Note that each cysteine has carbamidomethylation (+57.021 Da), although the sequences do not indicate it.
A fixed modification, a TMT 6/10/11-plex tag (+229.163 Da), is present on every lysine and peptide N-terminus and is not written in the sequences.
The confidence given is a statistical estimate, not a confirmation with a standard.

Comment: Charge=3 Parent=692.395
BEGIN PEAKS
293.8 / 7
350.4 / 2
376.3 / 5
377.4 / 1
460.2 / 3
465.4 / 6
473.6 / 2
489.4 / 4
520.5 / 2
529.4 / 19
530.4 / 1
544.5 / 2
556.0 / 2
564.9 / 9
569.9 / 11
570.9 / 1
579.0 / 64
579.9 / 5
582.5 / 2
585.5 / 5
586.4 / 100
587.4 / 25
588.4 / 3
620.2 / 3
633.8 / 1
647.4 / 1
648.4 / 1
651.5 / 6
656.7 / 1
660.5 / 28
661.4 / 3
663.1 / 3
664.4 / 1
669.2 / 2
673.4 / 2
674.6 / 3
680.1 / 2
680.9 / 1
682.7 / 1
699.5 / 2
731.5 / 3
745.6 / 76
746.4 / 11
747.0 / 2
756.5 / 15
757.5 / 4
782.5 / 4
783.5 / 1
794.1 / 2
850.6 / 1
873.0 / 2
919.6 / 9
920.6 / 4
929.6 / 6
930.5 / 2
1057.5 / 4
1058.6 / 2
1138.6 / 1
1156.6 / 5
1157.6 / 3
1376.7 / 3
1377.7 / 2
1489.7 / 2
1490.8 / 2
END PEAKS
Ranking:
1) FYEIM(+15.99)QVYGLPLK (prob. 99%)
PTMs: oxidation on M5; Formula: C94[13C]8H157N17[15N]2O24S; Matched intensity: 83%; Cleavages seen: 9 of 12; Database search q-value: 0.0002; Taxon: Synechococcus elongatus; Measured neutral mass: 2074.163 Da
Peak annotations: 376.3: y1 | 489.4: y2 | 586.4: y3 | 293.8: y3(2+) | 699.5: y4 | 756.5: y5 | 919.6: y6 | 460.2: y6(2+) | 782.5: b4 | 929.6: b5 | 1057.5: b6 | 529.4: b6(2+) | 1156.6: b7 | 579.0: b7(2+) | 660.5: b8(2+) | 1376.7: b9 | 1489.7: b10 | 745.6: b10(2+) | 564.9: y8-18(2+) | 569.9: b7-18(2+) | 680.1: b9-18(2+) | 587.4: y3 isotope | 757.5: y5 isotope | 783.5: b4 isotope | 920.6: y6 isotope | 930.5: b5 isotope | 1058.6: b6 isotope | 1157.6: b7 isotope | 1377.7: b9 isotope | 1490.8: b10 isotope

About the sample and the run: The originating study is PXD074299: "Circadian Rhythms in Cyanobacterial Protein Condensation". Sample species: Synechococcus elongatus PCC 7942 = FACHB-805. Cleavage enzyme: trypsin. Measured on Orbitrap Fusion Lumos (CID). Expect fragment mass errors of up to 0.5 m/z.